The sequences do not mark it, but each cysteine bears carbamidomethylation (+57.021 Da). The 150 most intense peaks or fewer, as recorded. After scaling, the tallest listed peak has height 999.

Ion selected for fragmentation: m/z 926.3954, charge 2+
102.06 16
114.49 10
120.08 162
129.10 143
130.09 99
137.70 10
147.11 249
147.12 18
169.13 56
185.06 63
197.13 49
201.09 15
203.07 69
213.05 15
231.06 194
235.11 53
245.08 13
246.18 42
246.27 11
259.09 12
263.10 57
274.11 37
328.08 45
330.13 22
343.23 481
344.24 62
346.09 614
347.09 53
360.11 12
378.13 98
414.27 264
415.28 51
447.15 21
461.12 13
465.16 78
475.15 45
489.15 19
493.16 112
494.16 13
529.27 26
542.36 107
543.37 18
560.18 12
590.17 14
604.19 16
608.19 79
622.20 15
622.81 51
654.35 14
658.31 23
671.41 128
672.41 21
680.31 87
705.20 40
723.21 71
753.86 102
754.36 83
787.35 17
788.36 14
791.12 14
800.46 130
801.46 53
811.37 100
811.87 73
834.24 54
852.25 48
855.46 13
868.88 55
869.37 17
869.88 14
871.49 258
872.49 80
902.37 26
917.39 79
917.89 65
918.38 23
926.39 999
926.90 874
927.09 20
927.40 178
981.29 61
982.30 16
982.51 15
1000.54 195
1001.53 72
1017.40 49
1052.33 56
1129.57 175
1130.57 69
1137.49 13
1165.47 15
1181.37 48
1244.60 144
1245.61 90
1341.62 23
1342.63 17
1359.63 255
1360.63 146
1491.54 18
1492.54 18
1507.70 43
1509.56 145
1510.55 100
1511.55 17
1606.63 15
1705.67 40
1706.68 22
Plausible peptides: {"DDDFDDEEAEEKAPVK": 0.99}
Molecular formula: C77H114N18O35; Protein: Nucleophosmin (NPM1, P06748); Neutral mass: 1850.776 Da
Peak labels:
147.11 → y1
246.18 → y2
343.23 → y3
414.27 → y4
542.36 → y5
671.41 → y6
800.46 → y7
871.49 → y8
1000.54 → y9
1129.57 → y10
1244.60 → y11
622.81 → y11++
1359.63 → y12
680.31 → y12++
753.86 → y13++
811.37 → y14++
868.88 → y15++
231.06 → b2
346.09 → b3
493.16 → b4
608.19 → b5
723.21 → b6
852.25 → b7
981.29 → b8
1052.33 → b9
1181.37 → b10
1509.56 → b13
1705.67 → b15
129.10 → y1-H2O
130.09 → y1-NH3
982.51 → y9-H2O
1341.62 → y12-H2O
213.05 → b2-H2O
328.08 → b3-H2O
475.15 → b4-H2O
590.17 → b5-H2O
705.20 → b6-H2O
834.24 → b7-H2O
1491.54 → b13-H2O
203.07 → a2
465.16 → a4
917.39 → p-H2O++
926.39 → p++
169.13 → int. PV-CO
197.13 → int. PV
201.09 → int. EA
235.11 → int. DF-CO
245.08 → int. DE
259.09 → int. EE
263.10 → int. DF
330.13 → int. EEA
378.13 → int. DDF
489.15 → int. DDEE
102.06 → imm. E
120.08 → imm. F
344.24 → y3 iso1
347.09 → b3 iso1
415.28 → y4 iso1
494.16 → b4 iso1
672.41 → y6 iso1
754.36 → y13++ iso1
801.46 → y7 iso1
811.87 → y14++ iso1
917.89 → p-H2O++ iso1
926.90 → p++ iso1
927.40 → p++ iso2
982.30 → b8 iso1
1001.53 → y9 iso1
1130.57 → y10 iso1
1245.61 → y11 iso1
1342.63 → y12-H2O iso1
1360.63 → y12 iso1
1492.54 → b13-H2O iso1
1706.68 → b15 iso1

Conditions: The analysed material came from Homo sapiens. Experimental condition: material: cell line. Fragmentation was carried out by HCD.